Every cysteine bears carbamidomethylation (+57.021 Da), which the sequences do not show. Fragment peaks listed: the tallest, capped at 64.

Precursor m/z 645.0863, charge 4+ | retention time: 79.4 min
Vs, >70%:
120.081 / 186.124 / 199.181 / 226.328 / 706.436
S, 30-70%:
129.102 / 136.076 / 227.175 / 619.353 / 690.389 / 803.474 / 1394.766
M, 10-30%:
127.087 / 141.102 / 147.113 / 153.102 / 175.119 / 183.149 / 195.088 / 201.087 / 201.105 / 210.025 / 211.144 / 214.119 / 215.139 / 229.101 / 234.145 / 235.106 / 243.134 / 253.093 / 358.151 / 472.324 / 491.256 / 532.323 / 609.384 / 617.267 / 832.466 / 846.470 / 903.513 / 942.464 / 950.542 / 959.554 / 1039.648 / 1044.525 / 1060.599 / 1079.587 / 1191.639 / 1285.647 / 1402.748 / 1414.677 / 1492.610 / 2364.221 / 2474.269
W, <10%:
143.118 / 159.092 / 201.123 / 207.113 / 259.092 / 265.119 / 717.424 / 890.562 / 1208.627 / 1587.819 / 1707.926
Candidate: NVDTNQDRLVTLEEFLASTQRK 90%
Modified residues: none
Molecular formula: C109H181N33O39
Theoretical neutral mass: 2576.3194 Da
Mass error: -1.3 ppm
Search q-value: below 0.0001
Protein match: Nucleobindin-1 (Nucb1, Q63083)
Neutral mass: 2576.316 Da
Stretches of unproven order: N1-V2, D3-L12, T19-R21
Peak assignments: a2 at 186.124, imm(F) at 120.081, y6 at 690.389, y1-H2O at 129.102, y7 at 803.474, y5 at 619.353, y1 at 147.113, y8 at 950.542, b2 at 214.119, y9 at 1079.587, y4 at 532.323, y20 at 2364.221, y10 at 1208.627

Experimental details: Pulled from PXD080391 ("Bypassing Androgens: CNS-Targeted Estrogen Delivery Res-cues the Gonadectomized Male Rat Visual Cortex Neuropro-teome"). Organism(s): Rattus norvegicus. The sample: strain: Brown Norway; material: visual cortex. Enzyme: trypsin. The data come from Orbitrap Exploris 480.